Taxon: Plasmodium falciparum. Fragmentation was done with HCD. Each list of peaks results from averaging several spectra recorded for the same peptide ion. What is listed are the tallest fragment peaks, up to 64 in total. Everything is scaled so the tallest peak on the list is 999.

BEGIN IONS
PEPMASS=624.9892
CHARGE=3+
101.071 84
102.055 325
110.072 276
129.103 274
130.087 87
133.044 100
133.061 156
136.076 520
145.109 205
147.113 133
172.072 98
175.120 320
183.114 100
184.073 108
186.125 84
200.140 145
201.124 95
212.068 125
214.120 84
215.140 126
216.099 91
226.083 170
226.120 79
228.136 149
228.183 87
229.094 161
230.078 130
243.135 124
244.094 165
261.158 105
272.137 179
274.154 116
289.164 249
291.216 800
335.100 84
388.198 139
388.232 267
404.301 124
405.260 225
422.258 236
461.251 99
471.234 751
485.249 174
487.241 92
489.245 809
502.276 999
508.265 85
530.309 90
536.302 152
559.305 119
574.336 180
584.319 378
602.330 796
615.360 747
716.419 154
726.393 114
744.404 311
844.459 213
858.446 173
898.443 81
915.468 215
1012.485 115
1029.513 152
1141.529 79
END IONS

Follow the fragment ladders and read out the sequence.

Charge 3+ and m/z 624.9892 put the neutral mass of the precursor at 1871.946 Da.

y series, read from the C-terminus, starting from water plus a proton (19.018):
y1 175.120: +156.102 = R
y2 289.164: +114.044 = N
y3 388.232: +99.068 = V
y4 502.276: +114.044 = N
y5 615.360: +113.084 = L/I
y6 744.404: +129.044 = E
y7 858.446: +114.042 = N
y8 915.468: +57.022 = G
y9 1029.513: +114.045 = N
How far from the last y ion to MH+? 843.44 = unidentified residues

b series | from N-terminus | start H+ (1.007):
b1 274.154: +273.147 = E with the terminal +144.10
b2 388.198: +114.044 = N
b3 489.245: +101.047 = T
b4 602.330: +113.085 = L/I
b6 844.459: +242.129 = a gap (could be E + L/I, in either order)

Putting the steps together: [iTRAQ4plex]-ENTL[242.129]NGNELNVNR. This is not a full sequence. I and L are not distinguished.

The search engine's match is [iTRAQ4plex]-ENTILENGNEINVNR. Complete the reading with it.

242.129 = LE (calculated 242.127)
Peptide mass: 1871.946 Da (calculated).

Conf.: 0.99
Labelled peaks: 102.055 (E immonium), 145.109 (intact tag), 172.072 (NG internal), 175.120 (y1), 186.125 (NV-CO internal), 200.140 (IN-CO internal), 214.120 (NV internal), 215.140 (TI internal), 216.099 (NT internal), 226.083 (EN-H2O internal), 228.136 (IN internal), 243.135 (LE internal), 244.094 (EN internal), 272.137 (y2-NH3), 274.154 (b1), 289.164 (y2), 388.198 (b2), 388.232 (y3), 461.251 (a3), 471.234 (b3-H2O), 485.249 (y4-NH3), 489.245 (b3), 502.276 (y4), 574.336 (a4), 584.319 (b4-H2O), 602.330 (b4), 615.360 (y5), 726.393 (y6-H2O), 744.404 (y6), 844.459 (b6), 858.446 (y7), 898.443 (y8-NH3), 915.468 (y8), 1012.485 (y9-NH3), 1029.513 (y9), 1141.529 (y10-NH3)